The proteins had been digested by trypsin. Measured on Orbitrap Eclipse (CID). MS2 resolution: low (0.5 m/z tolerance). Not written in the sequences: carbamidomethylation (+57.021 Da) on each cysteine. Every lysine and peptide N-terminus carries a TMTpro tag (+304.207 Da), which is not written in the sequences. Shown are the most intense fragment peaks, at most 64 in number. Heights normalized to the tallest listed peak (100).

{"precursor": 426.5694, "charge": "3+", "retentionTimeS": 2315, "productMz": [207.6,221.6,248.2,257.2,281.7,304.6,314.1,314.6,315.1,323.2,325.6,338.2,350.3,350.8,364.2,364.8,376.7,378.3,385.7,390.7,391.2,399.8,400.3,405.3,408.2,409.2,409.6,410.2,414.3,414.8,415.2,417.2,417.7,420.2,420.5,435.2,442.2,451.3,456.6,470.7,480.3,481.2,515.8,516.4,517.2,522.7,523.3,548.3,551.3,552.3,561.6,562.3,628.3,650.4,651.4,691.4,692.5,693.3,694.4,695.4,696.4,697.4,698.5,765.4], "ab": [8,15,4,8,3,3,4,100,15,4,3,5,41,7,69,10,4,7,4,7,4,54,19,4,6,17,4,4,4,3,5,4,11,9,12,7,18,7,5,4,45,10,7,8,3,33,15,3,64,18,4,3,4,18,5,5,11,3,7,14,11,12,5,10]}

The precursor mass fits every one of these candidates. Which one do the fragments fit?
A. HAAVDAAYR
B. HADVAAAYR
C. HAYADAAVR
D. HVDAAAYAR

Option B, HADVAAAYR.

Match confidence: secure
Fragment matches:
ion	m/z
y2 +YR	338.2
y3 +A	409.2
y4 +A	480.3
y5 +A	551.3
y6 +V	650.4
y7 +D	765.4
b1 +H	442.2
b1^2+	221.6
b2^2+ +A	257.2
b3 +D	628.3
b3^2+	314.6
b4^2+ +V	364.2
b5^2+ +A	399.8
b6^2+ +A	435.2
b7^2+ +A	470.7
a1	414.3
p-H2O^3+	420.5
y4 isotope	481.2
y6 isotope	651.4